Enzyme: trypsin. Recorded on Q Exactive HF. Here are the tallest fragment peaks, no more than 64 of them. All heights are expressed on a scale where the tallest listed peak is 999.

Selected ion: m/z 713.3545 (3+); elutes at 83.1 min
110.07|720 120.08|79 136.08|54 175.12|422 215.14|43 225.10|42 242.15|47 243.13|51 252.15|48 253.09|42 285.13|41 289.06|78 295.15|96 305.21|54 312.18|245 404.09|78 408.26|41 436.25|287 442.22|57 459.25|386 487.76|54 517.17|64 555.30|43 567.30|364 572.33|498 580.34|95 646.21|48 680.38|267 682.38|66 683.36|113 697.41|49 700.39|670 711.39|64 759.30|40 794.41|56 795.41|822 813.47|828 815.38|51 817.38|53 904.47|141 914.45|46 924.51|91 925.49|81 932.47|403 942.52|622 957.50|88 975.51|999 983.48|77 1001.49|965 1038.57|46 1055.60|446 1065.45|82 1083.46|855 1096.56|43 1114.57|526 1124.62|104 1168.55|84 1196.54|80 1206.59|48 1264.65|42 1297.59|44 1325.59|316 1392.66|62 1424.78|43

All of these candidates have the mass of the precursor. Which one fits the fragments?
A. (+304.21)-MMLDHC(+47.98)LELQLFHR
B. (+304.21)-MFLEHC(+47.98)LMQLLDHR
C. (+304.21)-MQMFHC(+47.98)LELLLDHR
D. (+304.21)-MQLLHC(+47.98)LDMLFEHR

It's A: (+304.21)-MMLDHC(+47.98)LELQLFHR.

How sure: fairly high, 90%
Annotated peaks: {"175.12": "y1", "312.18": "y2", "459.25": "y3", "572.33": "y4", "700.39": "y5", "813.47": "y6", "942.52": "y7", "1055.60": "y8", "1206.59": "y9", "436.25": "b1", "567.30": "b2", "680.38": "b3", "795.41": "b4", "932.47": "b5", "1083.46": "b6", "1196.54": "b7", "1325.59": "b8", "295.15": "y2-NH3", "442.22": "y3-NH3", "555.30": "y4-NH3", "683.36": "y5-NH3", "924.51": "y7-H2O", "925.49": "y7-NH3", "1038.57": "y8-NH3", "914.45": "b5-H2O", "1065.45": "b6-H2O", "408.26": "a1", "904.47": "a5", "1168.55": "a7", "1297.59": "a8", "215.14": "internal LE-CO", "225.10": "internal DH-CO", "242.15": "internal LQ", "243.13": "internal LE", "253.09": "internal DH", "285.13": "internal FH", "289.06": "internal HC(+47.98)", "404.09": "internal DHC(+47.98)", "517.17": "internal LDHC(+47.98)", "110.07": "imm(H)", "120.08": "imm(F)", "305.21": "intact tag"}